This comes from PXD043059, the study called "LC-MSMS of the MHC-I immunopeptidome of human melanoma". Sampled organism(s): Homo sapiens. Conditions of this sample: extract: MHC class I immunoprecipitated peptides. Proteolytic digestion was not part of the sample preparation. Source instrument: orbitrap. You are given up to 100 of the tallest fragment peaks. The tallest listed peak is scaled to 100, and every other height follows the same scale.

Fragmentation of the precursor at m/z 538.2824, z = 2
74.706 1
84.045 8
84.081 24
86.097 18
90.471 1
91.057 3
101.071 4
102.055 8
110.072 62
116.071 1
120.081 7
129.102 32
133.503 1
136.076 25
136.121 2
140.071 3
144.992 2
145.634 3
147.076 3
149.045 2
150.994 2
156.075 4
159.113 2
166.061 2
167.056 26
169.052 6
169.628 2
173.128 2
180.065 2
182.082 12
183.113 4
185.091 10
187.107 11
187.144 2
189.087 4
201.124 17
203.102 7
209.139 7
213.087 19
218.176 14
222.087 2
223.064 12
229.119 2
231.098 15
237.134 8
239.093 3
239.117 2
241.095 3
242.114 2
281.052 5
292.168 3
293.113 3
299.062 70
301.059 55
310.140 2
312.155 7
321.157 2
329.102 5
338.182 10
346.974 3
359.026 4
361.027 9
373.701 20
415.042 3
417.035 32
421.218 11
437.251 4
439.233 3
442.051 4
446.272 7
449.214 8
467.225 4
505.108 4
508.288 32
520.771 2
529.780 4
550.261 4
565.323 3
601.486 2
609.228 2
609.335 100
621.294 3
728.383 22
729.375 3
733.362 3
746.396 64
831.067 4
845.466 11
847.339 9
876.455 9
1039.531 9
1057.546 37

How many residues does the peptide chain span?
9 amino acid residues.

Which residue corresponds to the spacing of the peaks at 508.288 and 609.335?
The interval measures 101.047 and matches threonine (T), residue mass 101.048.

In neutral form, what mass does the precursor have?
In daltons, 1074.550, from (m/z − 1.00728) × 2.

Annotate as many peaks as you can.
y1	182.08
y2	338.18
y3	437.25
y4	508.29
y5	609.34
y6	746.40
y6++	373.70
y7	845.47
b2	231.10
b4	467.23
y2-NH3	321.16
y6-H2O	728.38
y6-NH3	729.38
b2-H2O	213.09
b3-H2O	312.16
b4-H2O	449.21
b5-H2O	550.26
b6-H2O	621.29
b8-NH3++	439.23
a1	102.06
a2	203.10
internal-TV-CO	173.13
internal-TV-H2O	183.11
internal-TV	201.12
internal-VH-CO	209.14
internal-VH	237.13
immonium E-H2O	84.05
immonium H	110.07
immonium Y	136.08

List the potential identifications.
{"ETVHTAVRY": "99%"}

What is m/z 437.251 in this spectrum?
That peak, m/z 437.251, is y3: the last 3 residues (VRY), charge 1+.

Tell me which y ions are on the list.
y1, y2, y3, y4, y5, y6 and y7.

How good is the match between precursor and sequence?
The calculated m/z is 538.2802, so the error is +4.1 ppm.